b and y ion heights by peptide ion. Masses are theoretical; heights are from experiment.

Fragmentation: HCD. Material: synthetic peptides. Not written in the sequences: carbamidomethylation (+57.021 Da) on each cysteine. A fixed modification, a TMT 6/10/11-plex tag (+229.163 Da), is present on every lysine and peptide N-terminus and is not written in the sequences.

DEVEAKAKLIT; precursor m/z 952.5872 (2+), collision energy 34
345.197 <35> (b1)
474.240 <42> (b2)
565.827 <6> (b6^2)
566.397 <5> (y6^2)
573.308 <14> (b3)
601.345 <5> (b7^2)
601.915 <14> (y7^2)
666.437 <4> (y8^2)
702.351 <24> (b4)
703.492 <12> (y4)
715.971 <8> (y9^2)
773.388 <12> (b5)
774.529 <14> (y5)
779.974 <100> (b8^2)
780.492 <69> (y10^2)
836.516 <87> (b9^2)
893.058 <85> (b10^2)
1130.646 <17> (b6)
1201.683 <12> (b7)
1202.824 <11> (y7)
1331.866 <8> (y8)
1430.935 <4> (y9)
1559.977 <3> (y10)

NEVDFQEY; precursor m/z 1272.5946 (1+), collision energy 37
182.081 <1> (y1)
344.213 <31> (b1)
473.256 <78> (b2)
572.324 <20> (b3)
687.351 <100> (b4)
834.419 <12> (b5)
962.478 <8> (b6)
1091.521 <2> (b7)

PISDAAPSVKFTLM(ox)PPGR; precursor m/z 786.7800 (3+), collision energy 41
175.119 <43> (y1)
232.140 <6> (y2)
327.223 <7> (b1)
329.193 <11> (y3)
426.246 <74> (y4)
440.307 <28> (b2)
527.339 <14> (b3)
642.366 <100> (b4)
712.929 <24> (b10^2)
713.403 <60> (b5)
784.440 <59> (b6)
786.464 <27> (b11^2)
787.413 <42> (y7)
787.950 <7> (y12^2)
836.987 <18> (b12^2)
881.493 <5> (b7)
893.529 <14> (b13^2)
968.525 <8> (b8)
1067.593 <6> (b9)

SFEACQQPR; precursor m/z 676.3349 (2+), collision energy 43
175.119 <30> (y1)
272.172 <65> (y2)
317.202 <54> (b1)
400.230 <14> (y3)
464.271 <32> (b2)
528.289 <11> (y4)
593.313 <100> (b3)
664.350 <83> (b4)
688.320 <11> (y5)
759.357 <43> (y6)
824.381 <36> (b5)
888.399 <12> (y7)
952.440 <18> (b6)
1035.468 <15> (y8)
1080.498 <7> (b7)

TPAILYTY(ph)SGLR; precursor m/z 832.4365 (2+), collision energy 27
175.119 <13> (y1)
288.203 <5> (y2)
331.218 <100> (b1)
345.224 <2> (y3)
432.257 <1> (y4)
499.308 <7> (b3)
612.392 <19> (b4)
667.331 <11> (y11^2)
675.286 <3> (y5)
725.476 <15> (b5)
776.334 <8> (y6)
888.539 <7> (b6)
939.397 <13> (y7)
1052.481 <16> (y8)
1333.655 <56> (y11)
1376.670 <3> (b10)
1489.754 <5> (b11)

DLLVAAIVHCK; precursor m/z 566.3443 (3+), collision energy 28
337.186 <100> (y3^2)
345.197 <3> (b1)
376.276 <23> (y1)
386.720 <43> (y4^2)
443.263 <11> (y5^2)
458.281 <2> (b2)
478.781 <5> (y6^2)
514.300 <3> (y7^2)
536.306 <72> (y2)
563.834 <2> (y8^2)
571.365 <7> (b3)
581.363 <33> (b9^2)
661.379 <9> (b10^2)
670.434 <9> (b4)
673.365 <62> (y3)
676.918 <1> (y10^2)
741.471 <12> (b5)
772.434 <17> (y4)
812.508 <38> (b6)
885.518 <2> (y5)
925.592 <21> (b7)
1024.660 <17> (b8)

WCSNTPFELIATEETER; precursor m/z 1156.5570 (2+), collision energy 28
175.119 <58> (y1)
304.162 <9> (y2)
405.209 <34> (y3)
416.250 <75> (b1)
534.252 <34> (y4)
576.280 <34> (b2)
663.312 <33> (b3)
764.342 <34> (y6)
777.355 <36> (b4)
835.379 <62> (y7)
878.403 <100> (b5)
1061.547 <45> (y9)
1122.524 <17> (b7)
1251.567 <34> (b8)
1364.651 <23> (b9)
1434.711 <91> (y12)
1477.735 <33> (b10)
1535.759 <17> (y13)
1548.772 <14> (b11)
1649.802 <23> (y14)

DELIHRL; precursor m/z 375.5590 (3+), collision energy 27
213.135 <20> (y3^2)
269.677 <9> (y4^2)
288.203 <9> (y2)
326.219 <2> (y5^2)
345.197 <16> (b1)
425.262 <100> (y3)
474.240 <80> (b2)
538.346 <30> (y4)
587.324 <66> (b3)
651.430 <1> (y5)
700.408 <5> (b4)